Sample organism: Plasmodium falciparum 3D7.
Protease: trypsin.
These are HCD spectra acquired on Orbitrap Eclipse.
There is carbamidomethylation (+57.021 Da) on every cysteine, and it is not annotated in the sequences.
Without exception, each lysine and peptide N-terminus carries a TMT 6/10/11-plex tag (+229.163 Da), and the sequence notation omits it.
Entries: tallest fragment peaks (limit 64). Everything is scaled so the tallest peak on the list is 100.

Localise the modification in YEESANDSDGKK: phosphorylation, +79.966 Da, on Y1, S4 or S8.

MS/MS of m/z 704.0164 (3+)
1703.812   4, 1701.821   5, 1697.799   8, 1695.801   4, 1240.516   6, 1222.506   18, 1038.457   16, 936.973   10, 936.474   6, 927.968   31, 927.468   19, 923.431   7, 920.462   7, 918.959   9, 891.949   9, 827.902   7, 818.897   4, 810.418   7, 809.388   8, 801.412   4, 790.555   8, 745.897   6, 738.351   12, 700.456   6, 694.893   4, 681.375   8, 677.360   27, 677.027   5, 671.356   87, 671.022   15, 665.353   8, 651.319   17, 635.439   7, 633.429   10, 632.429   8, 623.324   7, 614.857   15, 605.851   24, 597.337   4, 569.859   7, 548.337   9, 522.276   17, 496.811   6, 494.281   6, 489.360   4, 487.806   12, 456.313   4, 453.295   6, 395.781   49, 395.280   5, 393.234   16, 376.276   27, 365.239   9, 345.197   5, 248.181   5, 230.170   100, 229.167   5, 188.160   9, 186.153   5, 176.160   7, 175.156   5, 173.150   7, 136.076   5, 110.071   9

Putting the modification on S8 matches b4 at 738.351, b5 at 809.388 and b7 at 1038.457; putting it on S4 does not. The modification must be on S8, not on Y1, to fit b1 at 393.234, b2 at 522.276 and b3 at 651.319. With the modification at S8, the peptide reads YEESANDS[+79.9663]DGKK.

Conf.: very high
Ion assignments: 136.076 -> imm(Y); 230.170 -> cleaved tag; 365.239 -> a1; 376.276 -> y1; 393.234 -> b1; 395.781 -> y3++; 453.295 -> y4++; 487.806 -> y5-H3PO4++; 494.281 -> a2; 522.276 -> b2; 623.324 -> a3; 651.319 -> b3; 671.356 -> parent-H3PO4+++; 681.375 -> y9-H3PO4++; 738.351 -> b4; 745.897 -> y10-H3PO4++; 790.555 -> y3; 809.388 -> b5; 810.418 -> y11-H3PO4++; 818.897 -> b11-H3PO4++; 923.431 -> b6; 1038.457 -> b7; 1222.506 -> b9-H3PO4